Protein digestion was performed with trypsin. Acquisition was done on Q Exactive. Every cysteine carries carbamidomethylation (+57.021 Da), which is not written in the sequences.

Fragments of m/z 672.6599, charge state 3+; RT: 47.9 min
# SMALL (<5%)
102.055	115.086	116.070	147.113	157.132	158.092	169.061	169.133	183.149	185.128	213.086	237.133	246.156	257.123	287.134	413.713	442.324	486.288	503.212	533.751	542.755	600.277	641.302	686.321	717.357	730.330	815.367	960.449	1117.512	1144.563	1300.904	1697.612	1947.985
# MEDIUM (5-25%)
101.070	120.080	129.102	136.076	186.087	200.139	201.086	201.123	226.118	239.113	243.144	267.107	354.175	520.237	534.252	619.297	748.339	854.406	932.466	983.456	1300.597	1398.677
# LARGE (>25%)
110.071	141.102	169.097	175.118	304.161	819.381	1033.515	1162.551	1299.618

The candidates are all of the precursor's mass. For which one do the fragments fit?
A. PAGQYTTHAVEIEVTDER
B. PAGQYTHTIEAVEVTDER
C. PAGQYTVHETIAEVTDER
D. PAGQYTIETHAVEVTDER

Answer: C (PAGQYTVHETIAEVTDER).

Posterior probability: 0.99
Assignments: 175.118: y1, 304.161: y2, 520.237: y4, 619.297: y5, 748.339: y6, 819.381: y7, 932.466: y8, 1033.515: y9, 1162.551: y10, 1299.618: y11, 1398.677: y12, 169.097: b2, 226.118: b3, 354.175: b4, 717.357: b7, 854.406: b8, 983.456: b9, 542.755: b10++, 158.092: y1-NH3, 287.134: y2-NH3, 503.212: y4-NH3, 730.330: y6-H2O, 641.302: y11-H2O++, 600.277: b6-H2O, 533.751: b10-H2O++, 141.102: a2, 157.132: int. IA-CO, 185.128: int. IA, 186.087: int. GQ, 201.086: int. AE, 201.123: int. TV, 237.133: int. VH, 239.113: int. HE-CO, 257.123: int. AGQ, 267.107: int. HE, 101.070: immonium Q, 102.055: immonium E, 110.071: immonium H, 136.076: immonium Y